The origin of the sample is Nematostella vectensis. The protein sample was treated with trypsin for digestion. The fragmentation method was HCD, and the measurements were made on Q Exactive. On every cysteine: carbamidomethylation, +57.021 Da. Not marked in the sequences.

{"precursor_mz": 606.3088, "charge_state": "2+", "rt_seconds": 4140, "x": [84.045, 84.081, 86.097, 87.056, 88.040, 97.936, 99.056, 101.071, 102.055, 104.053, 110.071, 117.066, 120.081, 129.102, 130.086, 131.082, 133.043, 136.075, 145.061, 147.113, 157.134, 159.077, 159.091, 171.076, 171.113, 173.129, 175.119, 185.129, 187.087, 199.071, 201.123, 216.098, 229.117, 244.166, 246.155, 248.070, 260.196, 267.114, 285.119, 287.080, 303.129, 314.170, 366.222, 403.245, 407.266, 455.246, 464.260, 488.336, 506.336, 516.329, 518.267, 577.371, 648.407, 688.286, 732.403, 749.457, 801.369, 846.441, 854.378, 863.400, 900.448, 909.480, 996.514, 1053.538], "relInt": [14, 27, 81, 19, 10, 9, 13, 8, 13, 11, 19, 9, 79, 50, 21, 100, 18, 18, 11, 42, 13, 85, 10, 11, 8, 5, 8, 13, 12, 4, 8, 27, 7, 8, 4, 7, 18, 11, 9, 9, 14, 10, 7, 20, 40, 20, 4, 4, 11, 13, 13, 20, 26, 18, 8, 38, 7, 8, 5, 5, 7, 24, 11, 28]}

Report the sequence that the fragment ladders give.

The precursor's neutral mass is 1210.603 Da, given m/z 606.3088 and charge 2+.

With water plus a proton (19.018) as the starting point, the y ladder from the C-terminus reads:
y1 147.113: +128.095 = K
y2 260.196: +113.083 = L/I
y3 407.266: +147.070 = F
y4 506.336: +99.070 = V
y5 577.371: +71.035 = A
y6 648.407: +71.036 = A
y7 749.457: +101.050 = T
y8 909.480: +160.023 = C(+57.02)
y9 996.514: +87.034 = S
y10 1053.538: +57.024 = G
Subtract the last y ion from the whole peptide (MH+): 158.07 = possibly A + S, or G + T (order not shown)

The b ladder begins at 1.007 (a proton) and is read from the N-terminus:
b2 159.077: +158.070 = possibly A + S, or G + T (order not shown)
b3 216.098: +57.021 = G
b4 303.129: +87.031 = S

These singly charged ions give only part of the sequence: {158.070}GSCTAAVFLK. L = Leu or Ile.

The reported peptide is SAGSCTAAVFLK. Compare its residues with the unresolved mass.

The gap of 158.070 is SA, calculated 158.069.
Total: 1210.602 Da calculated, 1210.603 Da from the precursor.

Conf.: confident
Assigned peaks:
147.113  y1
260.196  y2
407.266  y3
506.336  y4
577.371  y5
648.407  y6
749.457  y7
909.480  y8
455.246  y8++
996.514  y9
1053.538  y10
159.077  b2
216.098  b3
303.129  b4
129.102  y1-H2O
130.086  y1-NH3
366.222  y7-H2O++
518.267  y10-H2O++
285.119  b4-H2O
131.082  a2
117.066  internal-GS-CO
145.061  internal-GS
171.113  internal-AV
248.070  internal-SC
84.081  immonium K-NH3
86.097  immonium L/I
120.081  immonium F
133.043  immonium C(cam)